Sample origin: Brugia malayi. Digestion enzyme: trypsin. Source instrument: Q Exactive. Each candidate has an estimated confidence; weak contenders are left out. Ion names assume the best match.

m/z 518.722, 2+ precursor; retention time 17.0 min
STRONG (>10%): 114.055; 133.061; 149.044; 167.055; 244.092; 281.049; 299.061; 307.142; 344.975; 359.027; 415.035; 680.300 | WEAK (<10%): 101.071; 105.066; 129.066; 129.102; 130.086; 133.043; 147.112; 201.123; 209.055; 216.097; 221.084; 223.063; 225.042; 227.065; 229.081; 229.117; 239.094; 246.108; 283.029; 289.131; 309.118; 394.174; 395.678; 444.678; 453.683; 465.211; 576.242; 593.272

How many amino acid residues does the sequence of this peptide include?
9 residues long.

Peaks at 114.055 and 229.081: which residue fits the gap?
Observed difference: 115.026. Matching residue: aspartate (D). Residue mass: 115.027.

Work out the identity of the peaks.
147.112 [y1 +K]; 307.142 [y2 +C[+57.0215]]; 394.174 [y3 +S]; 465.211 [y4 +A]; 593.272 [y5 +Q]; 680.300 [y6 +S]; 114.055 [b1 +[+42.0106]-A]; 229.081 [b2 +D]; 129.102 [y1-H2O]; 130.086 [y1-NH3]; 289.131 [y2-H2O]; 576.242 [y5-NH3]; 395.678 [y7-H2O++]; 453.683 [y8-NH3++]; 101.071 [immonium Q]; 133.043 [immonium C(cam)]

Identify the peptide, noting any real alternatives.
  [+42.0106]-ADQSQASC[+57.0215]K	0.99